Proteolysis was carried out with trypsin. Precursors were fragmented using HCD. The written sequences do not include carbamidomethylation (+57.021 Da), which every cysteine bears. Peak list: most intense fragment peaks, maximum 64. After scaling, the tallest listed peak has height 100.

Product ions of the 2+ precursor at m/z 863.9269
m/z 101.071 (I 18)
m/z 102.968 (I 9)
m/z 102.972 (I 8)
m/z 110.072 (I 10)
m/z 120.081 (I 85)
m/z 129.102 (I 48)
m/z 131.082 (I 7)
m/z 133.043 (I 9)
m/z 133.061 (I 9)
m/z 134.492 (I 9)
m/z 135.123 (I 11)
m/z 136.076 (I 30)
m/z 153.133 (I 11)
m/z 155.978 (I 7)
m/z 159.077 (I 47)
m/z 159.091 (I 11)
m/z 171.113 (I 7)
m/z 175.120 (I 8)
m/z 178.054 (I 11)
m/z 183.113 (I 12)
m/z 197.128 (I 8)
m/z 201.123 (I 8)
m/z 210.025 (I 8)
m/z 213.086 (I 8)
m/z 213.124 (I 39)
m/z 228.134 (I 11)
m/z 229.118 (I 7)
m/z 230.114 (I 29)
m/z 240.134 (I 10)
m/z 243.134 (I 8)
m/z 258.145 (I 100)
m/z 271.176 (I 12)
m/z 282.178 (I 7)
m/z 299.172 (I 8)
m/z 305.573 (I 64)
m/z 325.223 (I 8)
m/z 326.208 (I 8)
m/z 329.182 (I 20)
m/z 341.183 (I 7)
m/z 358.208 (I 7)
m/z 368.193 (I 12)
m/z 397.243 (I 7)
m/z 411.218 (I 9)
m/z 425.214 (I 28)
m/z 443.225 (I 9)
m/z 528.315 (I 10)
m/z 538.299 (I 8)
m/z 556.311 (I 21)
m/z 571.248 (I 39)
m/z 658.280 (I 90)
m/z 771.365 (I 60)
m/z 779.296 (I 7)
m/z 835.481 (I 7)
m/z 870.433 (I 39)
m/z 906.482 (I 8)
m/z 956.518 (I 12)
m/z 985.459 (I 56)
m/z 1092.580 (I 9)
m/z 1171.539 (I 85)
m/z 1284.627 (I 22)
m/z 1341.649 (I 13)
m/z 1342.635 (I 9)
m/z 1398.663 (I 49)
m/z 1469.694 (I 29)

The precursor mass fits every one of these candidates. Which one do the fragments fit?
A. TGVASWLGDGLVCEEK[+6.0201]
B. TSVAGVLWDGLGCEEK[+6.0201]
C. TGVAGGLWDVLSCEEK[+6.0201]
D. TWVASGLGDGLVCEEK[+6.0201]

C, peptide TGVAGGLWDVLSCEEK[+6.0201]. Tally of matched b and y ions: 9 for A, 4 for B, 18 for C and 4 for D.

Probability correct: 99%
Ions assigned: 258.145 [b3] | 658.280 [y5] | 1171.539 [y9] | 771.365 [y6] | 985.459 [y8] | 1398.663 [y12] | 159.077 [b2] | 571.248 [y4] | 870.433 [y7] | 1469.694 [y13] | 425.214 [b6-H2O] | 1284.627 [y10] | 556.311 [b7] | 329.182 [b4] | 1341.649 [y11] | 183.113 [internal LS-H2O] | 368.193 [b5-H2O] | 228.134 [internal GVA] | 159.091 [immonium W] | 153.133 [y1] | 135.123 [y1-H2O] | 240.134 [b3-H2O] | 528.315 [a7] | 443.225 [b6] | 411.218 [y3] | 133.043 [immonium C(cam)] | 299.172 [internal AGGL] | 201.123 [internal LS] | 538.299 [b7-H2O] | 282.178 [y2] | 131.082 [a2] | 171.113 [internal VA]